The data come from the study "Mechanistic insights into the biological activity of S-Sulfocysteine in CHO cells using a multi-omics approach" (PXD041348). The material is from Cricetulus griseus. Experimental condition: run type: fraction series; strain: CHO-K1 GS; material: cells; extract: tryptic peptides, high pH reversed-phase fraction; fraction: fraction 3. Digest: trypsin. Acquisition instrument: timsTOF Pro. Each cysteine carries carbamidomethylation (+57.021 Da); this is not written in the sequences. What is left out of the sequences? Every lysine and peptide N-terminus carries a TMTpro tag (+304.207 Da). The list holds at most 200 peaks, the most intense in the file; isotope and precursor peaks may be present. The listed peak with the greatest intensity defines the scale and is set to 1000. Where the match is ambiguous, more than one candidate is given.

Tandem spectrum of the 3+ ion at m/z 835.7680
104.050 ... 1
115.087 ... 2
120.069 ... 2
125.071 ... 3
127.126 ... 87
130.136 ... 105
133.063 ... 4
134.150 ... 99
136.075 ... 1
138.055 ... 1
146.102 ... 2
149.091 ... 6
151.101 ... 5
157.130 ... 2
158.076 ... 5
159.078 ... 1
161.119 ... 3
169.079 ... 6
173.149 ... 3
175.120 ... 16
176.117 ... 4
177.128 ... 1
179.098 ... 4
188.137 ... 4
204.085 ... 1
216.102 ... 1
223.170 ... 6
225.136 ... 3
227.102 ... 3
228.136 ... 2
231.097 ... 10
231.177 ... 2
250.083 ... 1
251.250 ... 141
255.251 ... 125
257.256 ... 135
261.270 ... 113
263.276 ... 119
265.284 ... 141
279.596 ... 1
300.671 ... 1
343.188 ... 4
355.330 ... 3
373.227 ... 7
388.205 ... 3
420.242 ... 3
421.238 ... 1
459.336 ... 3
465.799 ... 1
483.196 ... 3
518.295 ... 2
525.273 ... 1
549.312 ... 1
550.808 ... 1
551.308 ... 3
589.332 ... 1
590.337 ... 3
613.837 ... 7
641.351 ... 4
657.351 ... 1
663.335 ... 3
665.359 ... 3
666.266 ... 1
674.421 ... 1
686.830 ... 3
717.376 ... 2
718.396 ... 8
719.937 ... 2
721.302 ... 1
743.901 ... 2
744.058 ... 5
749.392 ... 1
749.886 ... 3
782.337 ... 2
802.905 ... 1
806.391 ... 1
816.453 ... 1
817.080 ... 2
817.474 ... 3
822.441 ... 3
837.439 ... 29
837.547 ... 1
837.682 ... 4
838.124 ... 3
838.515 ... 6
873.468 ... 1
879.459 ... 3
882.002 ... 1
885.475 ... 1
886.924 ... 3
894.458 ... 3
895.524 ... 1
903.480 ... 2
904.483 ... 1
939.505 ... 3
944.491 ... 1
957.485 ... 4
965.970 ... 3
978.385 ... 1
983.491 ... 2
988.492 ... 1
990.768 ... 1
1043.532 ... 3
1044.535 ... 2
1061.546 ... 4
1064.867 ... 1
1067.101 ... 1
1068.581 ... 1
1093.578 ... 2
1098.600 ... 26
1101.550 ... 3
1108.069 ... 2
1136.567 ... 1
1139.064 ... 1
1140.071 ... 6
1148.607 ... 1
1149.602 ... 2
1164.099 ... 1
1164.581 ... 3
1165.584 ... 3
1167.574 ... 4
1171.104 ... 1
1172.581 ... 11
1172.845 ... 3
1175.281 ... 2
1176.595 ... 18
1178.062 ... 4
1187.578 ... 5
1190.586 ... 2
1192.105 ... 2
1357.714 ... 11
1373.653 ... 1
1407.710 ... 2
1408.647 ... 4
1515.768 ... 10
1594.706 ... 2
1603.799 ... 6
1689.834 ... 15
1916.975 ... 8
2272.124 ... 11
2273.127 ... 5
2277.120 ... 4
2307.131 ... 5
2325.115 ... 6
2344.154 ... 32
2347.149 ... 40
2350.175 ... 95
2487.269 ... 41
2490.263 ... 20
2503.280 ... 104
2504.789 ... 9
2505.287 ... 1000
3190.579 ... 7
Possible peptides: {"DMKDQMSASSVQALTER": "fairly confident, 90%"}
Modifications: only the fixed ones
Formula: C91[13C]14H179N25[15N]4O36S2
Share of listed intensity explained: 49%
Bonds covered: 12 of 16
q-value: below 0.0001
Annotation: {"104.050": "M immonium", "127.126": "reporter", "130.136": "reporter", "134.150": "reporter", "175.120": "y1", "420.242": "b1", "518.295": "y4", "589.332": "y5", "613.837": "b5++", "717.376": "y6", "749.392": "b8-H2O++", "749.886": "b8-NH3++", "816.453": "y7", "885.475": "y8-H2O", "903.480": "y8", "904.483": "y8 isotope", "1043.532": "y16++", "1061.546": "y10", "1098.600": "b4", "1148.607": "y11", "1357.714": "b6", "1407.710": "y13", "1515.768": "b8", "1689.834": "b10", "1916.975": "b12", "2505.287": "precursor"}